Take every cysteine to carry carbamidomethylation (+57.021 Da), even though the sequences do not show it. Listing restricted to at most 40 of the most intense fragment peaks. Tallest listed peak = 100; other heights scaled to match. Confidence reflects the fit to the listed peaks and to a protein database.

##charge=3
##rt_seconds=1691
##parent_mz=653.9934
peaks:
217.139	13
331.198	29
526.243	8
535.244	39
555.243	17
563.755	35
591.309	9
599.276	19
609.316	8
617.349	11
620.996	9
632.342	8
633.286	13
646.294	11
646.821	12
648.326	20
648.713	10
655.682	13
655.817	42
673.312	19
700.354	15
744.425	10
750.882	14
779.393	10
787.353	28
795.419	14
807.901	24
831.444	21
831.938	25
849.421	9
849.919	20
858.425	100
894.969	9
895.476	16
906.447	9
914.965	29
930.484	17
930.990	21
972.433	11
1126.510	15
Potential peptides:
1. MITNTSLEYKGDLYPSK	probable, 90%
Modified residues: none | Monoisotopic mass: 1958.9659 Da | Precursor mass error: -3.9 ppm | Share of listed intensity explained: 38% | Cleavages seen: 7 of 16 | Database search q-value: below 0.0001 | Precursor neutral mass: 1958.958 Da | Stretches of unproven order: S6-K10, G11-Y14, P15-K17
Peaks accounted for: 217.139 (a2+), 331.198 (y3+), 648.326 (precursor-NH3+++), 700.354 (y12++), 750.882 (y13++), 779.393 (y7+), 807.901 (y14++), 849.421 (y15-H2O++), 849.919 (y15-NH3++), 858.425 (y15++), 906.447 (y16-NH3++), 914.965 (y16++)

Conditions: The material is from Flavobacterium sp. F52. Conditions of this sample: material: whole cells; medium: minimal A medium with glucose. Proteolytic enzyme: trypsin. Spectra from Orbitrap Fusion.